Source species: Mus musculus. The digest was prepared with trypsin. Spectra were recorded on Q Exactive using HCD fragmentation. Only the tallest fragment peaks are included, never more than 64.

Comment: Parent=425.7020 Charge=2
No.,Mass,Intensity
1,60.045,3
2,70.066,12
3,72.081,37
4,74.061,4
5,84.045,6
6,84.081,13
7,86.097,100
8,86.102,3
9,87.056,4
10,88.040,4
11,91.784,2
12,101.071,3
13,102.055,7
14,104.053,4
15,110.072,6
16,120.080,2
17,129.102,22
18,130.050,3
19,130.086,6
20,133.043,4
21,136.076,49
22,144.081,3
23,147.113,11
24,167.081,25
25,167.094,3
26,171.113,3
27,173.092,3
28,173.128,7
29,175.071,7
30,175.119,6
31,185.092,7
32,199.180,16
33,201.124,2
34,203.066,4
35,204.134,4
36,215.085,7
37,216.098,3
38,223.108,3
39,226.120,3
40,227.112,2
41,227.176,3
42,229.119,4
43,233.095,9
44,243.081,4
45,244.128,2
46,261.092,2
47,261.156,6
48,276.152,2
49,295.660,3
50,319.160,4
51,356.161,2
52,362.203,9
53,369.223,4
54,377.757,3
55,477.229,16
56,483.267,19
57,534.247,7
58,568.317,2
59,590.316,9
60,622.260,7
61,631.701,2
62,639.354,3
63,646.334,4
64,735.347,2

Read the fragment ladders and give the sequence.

From precursor m/z 425.7020 and charge 2+, the neutral mass comes to 849.389 Da.

y ions read from the C-terminal end; the starting point is water plus a proton (19.018):
y1 147.113: +128.095 = K
y2 261.156: +114.043 = N
y3 362.203: +101.047 = T
y4 477.229: +115.026 = D
y5 590.316: +113.087 = L/I
Delta mass, final y ion to intact peptide (MH+): 260.08 = possibly E + M

From these steps alone: {260.08}LDTNK. Any L could be I.

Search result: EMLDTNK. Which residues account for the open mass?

260.08 = EM (calculated 260.083)
The whole peptide comes to 849.390 Da, against 849.389 measured.

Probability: 0.99
Ion assignments: y1 147.113, y2 261.156, y3 362.203, y4 477.229, y5 590.316, y5 2+ 295.660, b2 261.092, y1-H2O 129.102, y1-NH3 130.086, y2-NH3 244.128, b2-H2O 243.081, b3-H2O 356.161, a1 102.055, a2 233.095, immonium T 74.061, immonium E-H2O 84.045, immonium K-NH3 84.081, immonium L/I 86.097, immonium N 87.056, immonium D 88.040, immonium M 104.053